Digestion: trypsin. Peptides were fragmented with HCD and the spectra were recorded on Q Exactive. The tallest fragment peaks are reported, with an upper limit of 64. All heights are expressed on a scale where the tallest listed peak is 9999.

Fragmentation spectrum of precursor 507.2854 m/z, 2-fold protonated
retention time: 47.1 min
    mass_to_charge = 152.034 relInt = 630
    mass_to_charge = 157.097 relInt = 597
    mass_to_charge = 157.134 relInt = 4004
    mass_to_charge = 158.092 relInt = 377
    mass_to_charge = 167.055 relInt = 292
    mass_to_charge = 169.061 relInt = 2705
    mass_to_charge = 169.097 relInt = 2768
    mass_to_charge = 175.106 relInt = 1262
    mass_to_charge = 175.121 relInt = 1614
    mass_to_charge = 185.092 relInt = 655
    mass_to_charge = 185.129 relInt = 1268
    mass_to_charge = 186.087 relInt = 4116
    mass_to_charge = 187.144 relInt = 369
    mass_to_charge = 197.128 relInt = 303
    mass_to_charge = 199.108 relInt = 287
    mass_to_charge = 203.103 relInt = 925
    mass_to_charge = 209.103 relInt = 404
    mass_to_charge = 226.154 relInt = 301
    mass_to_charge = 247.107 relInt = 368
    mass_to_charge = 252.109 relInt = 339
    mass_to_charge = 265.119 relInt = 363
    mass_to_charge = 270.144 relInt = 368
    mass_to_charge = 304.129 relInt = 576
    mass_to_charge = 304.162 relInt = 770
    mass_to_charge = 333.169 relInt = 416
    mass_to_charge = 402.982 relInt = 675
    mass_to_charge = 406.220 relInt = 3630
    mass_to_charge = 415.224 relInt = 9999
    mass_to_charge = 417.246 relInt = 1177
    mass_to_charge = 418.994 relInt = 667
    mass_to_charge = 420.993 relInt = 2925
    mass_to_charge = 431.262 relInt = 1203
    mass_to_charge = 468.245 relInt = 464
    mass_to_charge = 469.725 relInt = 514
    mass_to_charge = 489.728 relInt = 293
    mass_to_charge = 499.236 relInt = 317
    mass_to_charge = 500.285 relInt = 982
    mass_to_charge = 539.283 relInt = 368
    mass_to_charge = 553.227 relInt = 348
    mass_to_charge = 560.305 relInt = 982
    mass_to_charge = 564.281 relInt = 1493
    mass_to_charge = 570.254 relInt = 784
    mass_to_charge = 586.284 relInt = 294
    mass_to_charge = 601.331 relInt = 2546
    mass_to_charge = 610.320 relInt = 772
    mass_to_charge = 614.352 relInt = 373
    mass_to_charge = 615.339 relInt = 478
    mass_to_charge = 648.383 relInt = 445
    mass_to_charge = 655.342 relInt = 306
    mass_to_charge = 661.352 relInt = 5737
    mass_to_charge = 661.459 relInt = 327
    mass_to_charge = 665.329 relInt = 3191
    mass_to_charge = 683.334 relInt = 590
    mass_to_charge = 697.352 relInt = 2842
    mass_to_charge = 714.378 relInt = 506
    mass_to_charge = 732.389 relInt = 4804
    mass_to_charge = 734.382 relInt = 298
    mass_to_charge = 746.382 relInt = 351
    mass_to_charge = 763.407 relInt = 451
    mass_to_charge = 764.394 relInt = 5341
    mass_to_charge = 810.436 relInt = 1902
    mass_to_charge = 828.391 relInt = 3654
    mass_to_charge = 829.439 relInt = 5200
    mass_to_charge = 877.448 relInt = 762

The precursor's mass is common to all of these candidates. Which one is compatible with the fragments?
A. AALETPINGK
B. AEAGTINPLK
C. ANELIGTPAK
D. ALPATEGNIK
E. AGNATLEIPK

Answer: D, ALPATEGNIK. b and y ions matched to peaks: 2 for A, 0 for B, 1 for C, 7 for D and 0 for E.

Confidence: 0.99
Annotated peaks: 431.262: y4 | 560.305: y5 | 661.352: y6 | 732.389: y7 | 829.439: y8 | 415.224: y8(2+) | 185.129: b2 | 714.378: y7-H2O | 406.220: y8-H2O(2+) | 157.134: a2 | 270.144: int(PAT) | 570.254: int(PATEGN)